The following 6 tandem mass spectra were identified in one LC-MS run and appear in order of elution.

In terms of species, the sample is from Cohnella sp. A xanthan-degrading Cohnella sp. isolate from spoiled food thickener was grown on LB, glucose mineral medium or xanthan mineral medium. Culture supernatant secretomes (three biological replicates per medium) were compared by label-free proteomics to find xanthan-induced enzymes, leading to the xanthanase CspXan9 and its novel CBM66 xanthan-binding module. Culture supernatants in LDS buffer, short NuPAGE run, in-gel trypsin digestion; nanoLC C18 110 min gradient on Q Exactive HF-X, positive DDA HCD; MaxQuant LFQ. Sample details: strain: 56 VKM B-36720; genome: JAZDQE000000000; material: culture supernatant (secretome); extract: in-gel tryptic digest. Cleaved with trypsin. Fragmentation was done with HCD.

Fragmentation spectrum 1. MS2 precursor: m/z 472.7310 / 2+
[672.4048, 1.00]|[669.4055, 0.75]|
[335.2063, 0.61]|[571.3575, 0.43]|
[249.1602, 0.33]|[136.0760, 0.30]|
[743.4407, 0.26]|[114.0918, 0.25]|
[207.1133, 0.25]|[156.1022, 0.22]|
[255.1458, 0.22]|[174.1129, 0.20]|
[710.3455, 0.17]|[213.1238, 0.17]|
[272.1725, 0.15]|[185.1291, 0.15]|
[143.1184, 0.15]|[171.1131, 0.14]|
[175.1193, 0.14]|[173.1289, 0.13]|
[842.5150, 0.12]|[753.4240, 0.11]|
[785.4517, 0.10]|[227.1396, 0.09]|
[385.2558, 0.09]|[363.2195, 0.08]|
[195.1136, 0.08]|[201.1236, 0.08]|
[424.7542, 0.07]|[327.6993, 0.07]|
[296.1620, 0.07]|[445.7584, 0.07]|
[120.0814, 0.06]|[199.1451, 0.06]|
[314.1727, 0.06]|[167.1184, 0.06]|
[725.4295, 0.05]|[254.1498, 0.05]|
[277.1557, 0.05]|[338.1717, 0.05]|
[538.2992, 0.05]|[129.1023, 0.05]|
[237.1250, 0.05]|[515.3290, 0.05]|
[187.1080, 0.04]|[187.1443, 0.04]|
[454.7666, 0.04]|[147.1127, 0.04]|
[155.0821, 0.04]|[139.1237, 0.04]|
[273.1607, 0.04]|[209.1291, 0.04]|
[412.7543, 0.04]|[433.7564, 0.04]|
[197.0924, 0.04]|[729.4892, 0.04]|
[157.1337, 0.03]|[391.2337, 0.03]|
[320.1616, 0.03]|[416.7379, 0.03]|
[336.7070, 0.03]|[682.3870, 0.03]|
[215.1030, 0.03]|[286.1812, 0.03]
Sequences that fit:
- SFGDYSIR, fairly confident, 90%
Identified fragments:
[672.4048, 1.00] "?"|[669.4055, 0.75] "?"|
[335.2063, 0.61] "?"|[571.3575, 0.43] "?"|
[249.1602, 0.33] "?"|[136.0760, 0.30] "Imm-Y"|
[743.4407, 0.26] "?"|[114.0918, 0.25] "?"|
[207.1133, 0.25] "a2+"|[156.1022, 0.22] "?"|
[255.1458, 0.22] "?"|[174.1129, 0.20] "?"|
[710.3455, 0.17] "y6+"|[213.1238, 0.17] "?"|
[272.1725, 0.15] "?"|[185.1291, 0.15] "?"|
[143.1184, 0.15] "?"|[171.1131, 0.14] "?"|
[175.1193, 0.14] "y1+"|[173.1289, 0.13] "?"|
[842.5150, 0.12] "?"|[753.4240, 0.11] "?"|
[785.4517, 0.10] "?"|[227.1396, 0.09] "?"|
[385.2558, 0.09] "?"|[363.2195, 0.08] "?"|
[195.1136, 0.08] "?"|[201.1236, 0.08] "?"|
[424.7542, 0.07] "?"|[327.6993, 0.07] "?"|
[296.1620, 0.07] "?"|[445.7584, 0.07] "?"|
[120.0814, 0.06] "Imm-F"|[199.1451, 0.06] "?"|
[314.1727, 0.06] "?"|[167.1184, 0.06] "?"|
[725.4295, 0.05] "?"|[254.1498, 0.05] "?"|
[277.1557, 0.05] "?"|[338.1717, 0.05] "?"|
[538.2992, 0.05] "y4+"|[129.1023, 0.05] "?"|
[237.1250, 0.05] "?"|[515.3290, 0.05] "?"|
[187.1080, 0.04] "?"|[187.1443, 0.04] "?"|
[454.7666, 0.04] "?"|[147.1127, 0.04] "?"|
[155.0821, 0.04] "?"|[139.1237, 0.04] "?"|
[273.1607, 0.04] "?"|[209.1291, 0.04] "?"|
[412.7543, 0.04] "?"|[433.7564, 0.04] "?"|
[197.0924, 0.04] "?"|[729.4892, 0.04] "?"|
[157.1337, 0.03] "?"|[391.2337, 0.03] "?"|
[320.1616, 0.03] "?"|[416.7379, 0.03] "?"|
[336.7070, 0.03] "?"|[682.3870, 0.03] "?"|
[215.1030, 0.03] "?"|[286.1812, 0.03] "?"

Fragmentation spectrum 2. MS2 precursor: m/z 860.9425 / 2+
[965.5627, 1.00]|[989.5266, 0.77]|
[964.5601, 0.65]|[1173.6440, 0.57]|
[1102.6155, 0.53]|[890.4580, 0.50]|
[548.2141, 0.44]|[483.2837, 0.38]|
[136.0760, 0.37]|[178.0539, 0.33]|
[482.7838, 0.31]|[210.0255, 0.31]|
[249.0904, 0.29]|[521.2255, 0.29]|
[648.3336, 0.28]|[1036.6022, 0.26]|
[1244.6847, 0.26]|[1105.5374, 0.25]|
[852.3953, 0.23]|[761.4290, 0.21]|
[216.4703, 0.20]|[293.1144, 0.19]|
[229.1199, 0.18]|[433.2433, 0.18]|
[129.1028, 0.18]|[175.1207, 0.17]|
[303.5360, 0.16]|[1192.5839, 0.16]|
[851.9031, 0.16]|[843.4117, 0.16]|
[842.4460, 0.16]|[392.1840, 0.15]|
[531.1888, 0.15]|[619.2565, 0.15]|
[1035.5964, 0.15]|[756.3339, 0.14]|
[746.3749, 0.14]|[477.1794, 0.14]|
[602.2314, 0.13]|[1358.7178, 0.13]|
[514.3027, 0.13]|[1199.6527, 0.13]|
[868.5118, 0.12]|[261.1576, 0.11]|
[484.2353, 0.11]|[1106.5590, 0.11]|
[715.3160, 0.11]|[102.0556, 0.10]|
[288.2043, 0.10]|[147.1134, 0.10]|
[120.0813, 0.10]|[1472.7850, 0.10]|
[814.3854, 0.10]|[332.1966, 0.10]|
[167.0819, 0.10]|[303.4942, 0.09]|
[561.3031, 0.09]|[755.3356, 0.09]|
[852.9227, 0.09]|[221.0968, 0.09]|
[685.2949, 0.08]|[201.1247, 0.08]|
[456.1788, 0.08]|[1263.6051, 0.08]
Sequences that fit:
- M(+15.99)TNNAAIVELSQTANK, fairly confident, 90%
Identified fragments:
[965.5627, 1.00] "?"|[989.5266, 0.77] "y9+"|
[964.5601, 0.65] "?"|[1173.6440, 0.57] "y11+"|
[1102.6155, 0.53] "y10+"|[890.4580, 0.50] "y8+"|
[548.2141, 0.44] "b5+"|[483.2837, 0.38] "?"|
[136.0760, 0.37] "?"|[178.0539, 0.33] "?"|
[482.7838, 0.31] "?"|[210.0255, 0.31] "?"|
[249.0904, 0.29] "b2+"|[521.2255, 0.29] "?"|
[648.3336, 0.28] "y6+"|[1036.6022, 0.26] "?"|
[1244.6847, 0.26] "y12+"|[1105.5374, 0.25] "?"|
[852.3953, 0.23] "?"|[761.4290, 0.21] "y7+"|
[216.4703, 0.20] "?"|[293.1144, 0.19] "?"|
[229.1199, 0.18] "?"|[433.2433, 0.18] "y4+"|
[129.1028, 0.18] "y1-H2O+"|[175.1207, 0.17] "?"|
[303.5360, 0.16] "?"|[1192.5839, 0.16] "?"|
[851.9031, 0.16] "?"|[843.4117, 0.16] "?"|
[842.4460, 0.16] "?"|[392.1840, 0.15] "?"|
[531.1888, 0.15] "b5-NH3+"|[619.2565, 0.15] "b6+"|
[1035.5964, 0.15] "?"|[756.3339, 0.14] "?"|
[746.3749, 0.14] "?"|[477.1794, 0.14] "b4+"|
[602.2314, 0.13] "b6-NH3+"|[1358.7178, 0.13] "y13+"|
[514.3027, 0.13] "?"|[1199.6527, 0.13] "?"|
[868.5118, 0.12] "?"|[261.1576, 0.11] "y2+"|
[484.2353, 0.11] "?"|[1106.5590, 0.11] "?"|
[715.3160, 0.11] "b7-NH3+"|[102.0556, 0.10] "Imm-E"|
[288.2043, 0.10] "?"|[147.1134, 0.10] "y1+"|
[120.0813, 0.10] "?"|[1472.7850, 0.10] "y14+"|
[814.3854, 0.10] "b8-NH3+"|[332.1966, 0.10] "y3+"|
[167.0819, 0.10] "?"|[303.4942, 0.09] "?"|
[561.3031, 0.09] "y5+"|[755.3356, 0.09] "?"|
[852.9227, 0.09] "?"|[221.0968, 0.09] "a2+"|
[685.2949, 0.08] "?"|[201.1247, 0.08] "internal LS"|
[456.1788, 0.08] "?"|[1263.6051, 0.08] "?"
Probable second peptide in the scan: DIYEYAPPAGKPELR/2 at m/z 859.95, with y1+ 175.1207, b2+ 229.1199, y2+ 288.2043, b3+ 392.1840, y4+ 514.3027, b4+ 521.2255, y9+ 964.5601, y10+ 1035.5964

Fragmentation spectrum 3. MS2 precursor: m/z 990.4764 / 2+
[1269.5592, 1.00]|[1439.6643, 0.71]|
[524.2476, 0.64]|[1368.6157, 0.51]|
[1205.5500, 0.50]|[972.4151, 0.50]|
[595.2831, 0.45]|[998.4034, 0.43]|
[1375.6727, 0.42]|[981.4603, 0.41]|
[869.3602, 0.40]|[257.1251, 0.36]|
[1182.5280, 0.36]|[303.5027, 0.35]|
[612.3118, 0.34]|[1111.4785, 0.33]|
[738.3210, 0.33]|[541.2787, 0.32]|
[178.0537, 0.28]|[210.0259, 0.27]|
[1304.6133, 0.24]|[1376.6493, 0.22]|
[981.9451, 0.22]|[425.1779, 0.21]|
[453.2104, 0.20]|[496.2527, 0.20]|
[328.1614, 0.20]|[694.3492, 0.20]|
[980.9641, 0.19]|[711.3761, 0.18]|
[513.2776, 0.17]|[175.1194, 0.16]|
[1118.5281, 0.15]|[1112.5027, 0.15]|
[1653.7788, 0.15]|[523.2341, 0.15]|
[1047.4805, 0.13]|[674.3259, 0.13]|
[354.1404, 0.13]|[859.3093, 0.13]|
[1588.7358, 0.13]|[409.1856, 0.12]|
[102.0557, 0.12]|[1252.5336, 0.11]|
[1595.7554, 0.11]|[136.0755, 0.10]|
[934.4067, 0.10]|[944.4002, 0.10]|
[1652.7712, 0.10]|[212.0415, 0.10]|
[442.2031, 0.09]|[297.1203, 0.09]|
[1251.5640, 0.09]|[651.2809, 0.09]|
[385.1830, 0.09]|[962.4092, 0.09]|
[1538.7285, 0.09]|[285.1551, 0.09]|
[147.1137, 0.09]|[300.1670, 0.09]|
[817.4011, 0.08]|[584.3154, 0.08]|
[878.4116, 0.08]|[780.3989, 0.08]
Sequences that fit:
- AANAGGVAVSSLEMSQNSMR, fairly confident, 90%
Identified fragments:
[1269.5592, 1.00] "y11+"|[1439.6643, 0.71] "y13+"|
[524.2476, 0.64] "b7-NH3+"|[1368.6157, 0.51] "y12+"|
[1205.5500, 0.50] "?"|[972.4151, 0.50] "?"|
[595.2831, 0.45] "b8-NH3+"|[998.4034, 0.43] "?"|
[1375.6727, 0.42] "?"|[981.4603, 0.41] "parent-H2O++"|
[869.3602, 0.40] "?"|[257.1251, 0.36] "b3+"|
[1182.5280, 0.36] "y10+"|[303.5027, 0.35] "?"|
[612.3118, 0.34] "b8+"|[1111.4785, 0.33] "?"|
[738.3210, 0.33] "?"|[541.2787, 0.32] "b7+"|
[178.0537, 0.28] "?"|[210.0259, 0.27] "?"|
[1304.6133, 0.24] "?"|[1376.6493, 0.22] "?"|
[981.9451, 0.22] "parent-NH3++"|[425.1779, 0.21] "b6-NH3+"|
[453.2104, 0.20] "?"|[496.2527, 0.20] "?"|
[328.1614, 0.20] "b4+"|[694.3492, 0.20] "b9-NH3+"|
[980.9641, 0.19] "?"|[711.3761, 0.18] "b9+"|
[513.2776, 0.17] "a7+"|[175.1194, 0.16] "y1+"|
[1118.5281, 0.15] "?"|[1112.5027, 0.15] "?"|
[1653.7788, 0.15] "y16+ 13C"|[523.2341, 0.15] "?"|
[1047.4805, 0.13] "?"|[674.3259, 0.13] "?"|
[354.1404, 0.13] "?"|[859.3093, 0.13] "?"|
[1588.7358, 0.13] "?"|[409.1856, 0.12] "?"|
[102.0557, 0.12] "Imm-E"|[1252.5336, 0.11] "y11-NH3+"|
[1595.7554, 0.11] "y15+"|[136.0755, 0.10] "?"|
[934.4067, 0.10] "?"|[944.4002, 0.10] "?"|
[1652.7712, 0.10] "y16+"|[212.0415, 0.10] "?"|
[442.2031, 0.09] "b6+"|[297.1203, 0.09] "?"|
[1251.5640, 0.09] "?"|[651.2809, 0.09] "?"|
[385.1830, 0.09] "b5+"|[962.4092, 0.09] "?"|
[1538.7285, 0.09] "y14+"|[285.1551, 0.09] "internal AGGV"|
[147.1137, 0.09] "?"|[300.1670, 0.09] "a4+"|
[817.4011, 0.08] "?"|[584.3154, 0.08] "a8+"|
[878.4116, 0.08] "?"|[780.3989, 0.08] "b10-H2O+"

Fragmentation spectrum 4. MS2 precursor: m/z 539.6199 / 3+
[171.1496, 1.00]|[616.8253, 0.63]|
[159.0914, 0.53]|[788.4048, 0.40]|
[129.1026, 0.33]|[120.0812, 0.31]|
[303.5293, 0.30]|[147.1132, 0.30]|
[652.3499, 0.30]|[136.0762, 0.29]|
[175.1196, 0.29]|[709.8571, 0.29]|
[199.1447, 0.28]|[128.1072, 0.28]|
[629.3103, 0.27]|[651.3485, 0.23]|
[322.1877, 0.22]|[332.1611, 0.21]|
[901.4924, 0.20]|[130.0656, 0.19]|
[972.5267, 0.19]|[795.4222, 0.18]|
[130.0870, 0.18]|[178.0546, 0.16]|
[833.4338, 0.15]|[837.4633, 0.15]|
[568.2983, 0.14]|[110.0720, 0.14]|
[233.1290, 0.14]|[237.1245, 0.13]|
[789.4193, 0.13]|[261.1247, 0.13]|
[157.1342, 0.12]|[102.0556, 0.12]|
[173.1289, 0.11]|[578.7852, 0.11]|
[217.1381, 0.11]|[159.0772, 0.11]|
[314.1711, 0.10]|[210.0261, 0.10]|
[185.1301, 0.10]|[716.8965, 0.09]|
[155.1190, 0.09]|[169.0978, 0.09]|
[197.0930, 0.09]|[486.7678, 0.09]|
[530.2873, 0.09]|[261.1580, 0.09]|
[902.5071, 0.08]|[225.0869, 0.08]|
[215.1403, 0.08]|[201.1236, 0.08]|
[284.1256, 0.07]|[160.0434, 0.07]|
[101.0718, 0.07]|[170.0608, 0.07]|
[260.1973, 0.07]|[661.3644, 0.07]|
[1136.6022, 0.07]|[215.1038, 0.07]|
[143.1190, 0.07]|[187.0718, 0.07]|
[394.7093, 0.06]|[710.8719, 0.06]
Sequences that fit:
- VVDAPYALHSLEFR, confident, 99%
Identified fragments:
[171.1496, 1.00] "a2+"|[616.8253, 0.63] "y10++"|
[159.0914, 0.53] "?"|[788.4048, 0.40] "y6+"|
[129.1026, 0.33] "?"|[120.0812, 0.31] "Imm-F"|
[303.5293, 0.30] "?"|[147.1132, 0.30] "?"|
[652.3499, 0.30] "y11++"|[136.0762, 0.29] "Imm-Y"|
[175.1196, 0.29] "y1+"|[709.8571, 0.29] "y12++"|
[199.1447, 0.28] "b2+"|[128.1072, 0.28] "?"|
[629.3103, 0.27] "?"|[651.3485, 0.23] "y5+"|
[322.1877, 0.22] "y2+"|[332.1611, 0.21] "internal APY"|
[901.4924, 0.20] "y7+"|[130.0656, 0.19] "?"|
[972.5267, 0.19] "y8+"|[795.4222, 0.18] "?"|
[130.0870, 0.18] "?"|[178.0546, 0.16] "?"|
[833.4338, 0.15] "?"|[837.4633, 0.15] "?"|
[568.2983, 0.14] "y9++"|[110.0720, 0.14] "Imm-H"|
[233.1290, 0.14] "internal PY-CO"|[237.1245, 0.13] "?"|
[789.4193, 0.13] "?"|[261.1247, 0.13] "internal PY"|
[157.1342, 0.12] "internal AL-CO"|[102.0556, 0.12] "Imm-E"|
[173.1289, 0.11] "internal SL-CO"|[578.7852, 0.11] "?"|
[217.1381, 0.11] "?"|[159.0772, 0.11] "internal DA-CO"|
[314.1711, 0.10] "b3+"|[210.0261, 0.10] "?"|
[185.1301, 0.10] "internal AL"|[716.8965, 0.09] "?"|
[155.1190, 0.09] "?"|[169.0978, 0.09] "internal AP"|
[197.0930, 0.09] "?"|[486.7678, 0.09] "y8++"|
[530.2873, 0.09] "?"|[261.1580, 0.09] "?"|
[902.5071, 0.08] "?"|[225.0869, 0.08] "?"|
[215.1403, 0.08] "?"|[201.1236, 0.08] "internal SL"|
[284.1256, 0.07] "internal DAP"|[160.0434, 0.07] "?"|
[101.0718, 0.07] "?"|[170.0608, 0.07] "?"|
[260.1973, 0.07] "?"|[661.3644, 0.07] "?"|
[1136.6022, 0.07] "?"|[215.1038, 0.07] "internal VD"|
[143.1190, 0.07] "?"|[187.0718, 0.07] "internal DA"|
[394.7093, 0.06] "y6++"|[710.8719, 0.06] "?"

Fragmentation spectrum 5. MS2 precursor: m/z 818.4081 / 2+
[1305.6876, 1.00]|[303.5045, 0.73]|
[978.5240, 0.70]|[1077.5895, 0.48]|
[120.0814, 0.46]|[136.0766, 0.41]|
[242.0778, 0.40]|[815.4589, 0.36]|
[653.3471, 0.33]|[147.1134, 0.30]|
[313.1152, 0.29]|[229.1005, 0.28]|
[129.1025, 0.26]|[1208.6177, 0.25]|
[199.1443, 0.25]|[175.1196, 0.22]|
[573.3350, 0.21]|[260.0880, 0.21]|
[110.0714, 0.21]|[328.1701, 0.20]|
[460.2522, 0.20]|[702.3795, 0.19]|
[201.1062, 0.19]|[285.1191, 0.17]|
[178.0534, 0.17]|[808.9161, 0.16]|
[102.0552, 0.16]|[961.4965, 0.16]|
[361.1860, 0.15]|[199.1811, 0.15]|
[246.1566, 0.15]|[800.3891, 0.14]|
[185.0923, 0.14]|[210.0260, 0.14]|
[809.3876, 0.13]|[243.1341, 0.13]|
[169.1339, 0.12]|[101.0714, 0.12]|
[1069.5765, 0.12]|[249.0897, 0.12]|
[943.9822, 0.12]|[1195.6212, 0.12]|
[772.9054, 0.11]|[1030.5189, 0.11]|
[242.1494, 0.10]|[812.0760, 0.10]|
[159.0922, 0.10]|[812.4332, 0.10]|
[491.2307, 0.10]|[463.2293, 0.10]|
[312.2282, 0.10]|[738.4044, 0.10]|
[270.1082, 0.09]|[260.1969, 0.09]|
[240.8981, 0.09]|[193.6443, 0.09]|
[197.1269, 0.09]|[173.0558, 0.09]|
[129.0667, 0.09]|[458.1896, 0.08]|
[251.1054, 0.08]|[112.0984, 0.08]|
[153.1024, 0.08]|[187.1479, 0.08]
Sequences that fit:
- GDSAPMVYLELVDRA, confident, 99%
Identified fragments:
[1305.6876, 1.00] "y11+"|[303.5045, 0.73] "?"|
[978.5240, 0.70] "y8+"|[1077.5895, 0.48] "y9+"|
[120.0814, 0.46] "?"|[136.0766, 0.41] "Imm-Y"|
[242.0778, 0.40] "b3-H2O+"|[815.4589, 0.36] "y7+"|
[653.3471, 0.33] "y11++"|[147.1134, 0.30] "?"|
[313.1152, 0.29] "b4-H2O+"|[229.1005, 0.28] "internal PM"|
[129.1025, 0.26] "?"|[1208.6177, 0.25] "?"|
[199.1443, 0.25] "?"|[175.1196, 0.22] "?"|
[573.3350, 0.21] "y5+"|[260.0880, 0.21] "b3+"|
[110.0714, 0.21] "?"|[328.1701, 0.20] "internal PMV"|
[460.2522, 0.20] "y4+"|[702.3795, 0.19] "y6+"|
[201.1062, 0.19] "internal PM-CO"|[285.1191, 0.17] "?"|
[178.0534, 0.17] "?"|[808.9161, 0.16] "?"|
[102.0552, 0.16] "Imm-E"|[961.4965, 0.16] "y8-NH3+"|
[361.1860, 0.15] "y3+"|[199.1811, 0.15] "?"|
[246.1566, 0.15] "y2+"|[800.3891, 0.14] "?"|
[185.0923, 0.14] "?"|[210.0260, 0.14] "?"|
[809.3876, 0.13] "?"|[243.1341, 0.13] "internal LE"|
[169.1339, 0.12] "?"|[101.0714, 0.12] "?"|
[1069.5765, 0.12] "?"|[249.0897, 0.12] "?"|
[943.9822, 0.12] "?"|[1195.6212, 0.12] "?"|
[772.9054, 0.11] "?"|[1030.5189, 0.11] "?"|
[242.1494, 0.10] "?"|[812.0760, 0.10] "?"|
[159.0922, 0.10] "?"|[812.4332, 0.10] "?"|
[491.2307, 0.10] "internal PMVY"|[463.2293, 0.10] "?"|
[312.2282, 0.10] "?"|[738.4044, 0.10] "?"|
[270.1082, 0.09] "?"|[260.1969, 0.09] "?"|
[240.8981, 0.09] "?"|[193.6443, 0.09] "?"|
[197.1269, 0.09] "?"|[173.0558, 0.09] "b2+"|
[129.0667, 0.09] "?"|[458.1896, 0.08] "?"|
[251.1054, 0.08] "?"|[112.0984, 0.08] "?"|
[153.1024, 0.08] "?"|[187.1479, 0.08] "?"

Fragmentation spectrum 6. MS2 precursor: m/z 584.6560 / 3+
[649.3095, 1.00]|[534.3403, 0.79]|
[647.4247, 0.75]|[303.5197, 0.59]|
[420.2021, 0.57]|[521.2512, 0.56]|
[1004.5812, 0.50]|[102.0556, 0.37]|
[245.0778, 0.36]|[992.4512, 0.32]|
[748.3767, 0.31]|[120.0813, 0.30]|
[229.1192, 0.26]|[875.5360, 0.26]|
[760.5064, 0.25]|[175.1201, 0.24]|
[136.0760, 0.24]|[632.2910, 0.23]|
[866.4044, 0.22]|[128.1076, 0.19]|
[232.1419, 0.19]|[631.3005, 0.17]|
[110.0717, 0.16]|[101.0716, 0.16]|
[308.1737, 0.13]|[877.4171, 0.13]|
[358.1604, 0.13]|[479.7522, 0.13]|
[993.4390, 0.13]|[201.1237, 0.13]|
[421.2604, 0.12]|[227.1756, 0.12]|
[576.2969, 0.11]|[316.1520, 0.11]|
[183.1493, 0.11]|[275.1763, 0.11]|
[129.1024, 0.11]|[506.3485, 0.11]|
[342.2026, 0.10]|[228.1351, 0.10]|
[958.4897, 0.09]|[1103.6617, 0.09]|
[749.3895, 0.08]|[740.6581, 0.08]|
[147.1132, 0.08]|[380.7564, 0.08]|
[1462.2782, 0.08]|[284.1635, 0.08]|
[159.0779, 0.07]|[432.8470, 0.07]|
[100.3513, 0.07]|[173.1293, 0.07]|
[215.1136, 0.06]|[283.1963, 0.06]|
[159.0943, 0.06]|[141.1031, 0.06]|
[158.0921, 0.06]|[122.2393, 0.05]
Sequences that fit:
- HGLLLILDEVQTGMGR, confident, 99%
Identified fragments:
[649.3095, 1.00] "y6+"|[534.3403, 0.79] "b5+"|
[647.4247, 0.75] "b6+"|[303.5197, 0.59] "?"|
[420.2021, 0.57] "y4+"|[521.2512, 0.56] "y5+"|
[1004.5812, 0.50] "b9+"|[102.0556, 0.37] "Imm-E"|
[245.0778, 0.36] "internal DE"|[992.4512, 0.32] "y9+"|
[748.3767, 0.31] "y7+"|[120.0813, 0.30] "?"|
[229.1192, 0.26] "internal LD"|[875.5360, 0.26] "b8+"|
[760.5064, 0.25] "b7+"|[175.1201, 0.24] "y1+"|
[136.0760, 0.24] "?"|[632.2910, 0.23] "y6-NH3+"|
[866.4044, 0.22] "?"|[128.1076, 0.19] "?"|
[232.1419, 0.19] "y2+"|[631.3005, 0.17] "y6-H2O+"|
[110.0717, 0.16] "Imm-H"|[101.0716, 0.16] "Imm-Q"|
[308.1737, 0.13] "b3+"|[877.4171, 0.13] "y8+"|
[358.1604, 0.13] "internal LDE"|[479.7522, 0.13] "?"|
[993.4390, 0.13] "?"|[201.1237, 0.13] "internal LD-CO"|
[421.2604, 0.12] "b4+"|[227.1756, 0.12] "internal LL"|
[576.2969, 0.11] "?"|[316.1520, 0.11] "y6-H2O++"|
[183.1493, 0.11] "?"|[275.1763, 0.11] "?"|
[129.1024, 0.11] "?"|[506.3485, 0.11] "a5+"|
[342.2026, 0.10] "internal ILD"|[228.1351, 0.10] "internal VQ"|
[958.4897, 0.09] "?"|[1103.6617, 0.09] "b10+"|
[749.3895, 0.08] "?"|[740.6581, 0.08] "?"|
[147.1132, 0.08] "?"|[380.7564, 0.08] "b7++"|
[1462.2782, 0.08] "?"|[284.1635, 0.08] "?"|
[159.0779, 0.07] "internal TG"|[432.8470, 0.07] "?"|
[100.3513, 0.07] "?"|[173.1293, 0.07] "?"|
[215.1136, 0.06] "y2-NH3+"|[283.1963, 0.06] "?"|
[159.0943, 0.06] "?"|[141.1031, 0.06] "?"|
[158.0921, 0.06] "y1-NH3+"|[122.2393, 0.05] "?"